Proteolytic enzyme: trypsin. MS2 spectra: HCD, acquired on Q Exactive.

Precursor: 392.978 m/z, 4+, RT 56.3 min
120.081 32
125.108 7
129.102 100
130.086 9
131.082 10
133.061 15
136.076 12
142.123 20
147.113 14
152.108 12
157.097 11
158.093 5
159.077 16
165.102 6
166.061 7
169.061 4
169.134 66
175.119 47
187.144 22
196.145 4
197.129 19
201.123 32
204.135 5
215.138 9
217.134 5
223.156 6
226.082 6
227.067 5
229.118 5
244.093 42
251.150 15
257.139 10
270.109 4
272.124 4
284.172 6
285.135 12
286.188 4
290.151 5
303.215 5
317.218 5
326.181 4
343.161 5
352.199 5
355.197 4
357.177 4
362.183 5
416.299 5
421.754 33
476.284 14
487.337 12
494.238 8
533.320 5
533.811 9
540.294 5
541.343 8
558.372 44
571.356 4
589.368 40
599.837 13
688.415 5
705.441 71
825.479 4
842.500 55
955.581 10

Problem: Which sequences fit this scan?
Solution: LTGVDQIHFAALKR (0.99)

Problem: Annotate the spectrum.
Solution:
  129.102 int. GV-28
  705.441 y6
  842.500 y7
  175.119 y1
  558.372 y5
  244.093 int. DQ
  421.754 y7^2
  120.081 imm. F
  187.144 a2
  197.129 b2-18
  159.077 int. TG
  251.150 int. IH
  599.837 y10^2
  285.135 int. HF
  487.337 y4
  157.097 int. GV
  131.082 int. TG-28
  257.139 int. HF-28
  955.581 y8
  533.811 y9-17^2
  215.138 b2
  494.238 int. DQIH
  541.343 y5-17
  223.156 int. IH-28
  303.215 y2
  290.151 int. FAA
  158.093 y1-17
  343.161 int. VDQ
  688.415 y6-17
  416.299 y3
  272.124 int. GVD
  357.177 int. DQI
  286.188 y2-17
  825.479 y7-17

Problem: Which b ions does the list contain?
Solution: b2.

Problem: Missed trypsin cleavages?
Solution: Missed cleavage count: 1; located after K13.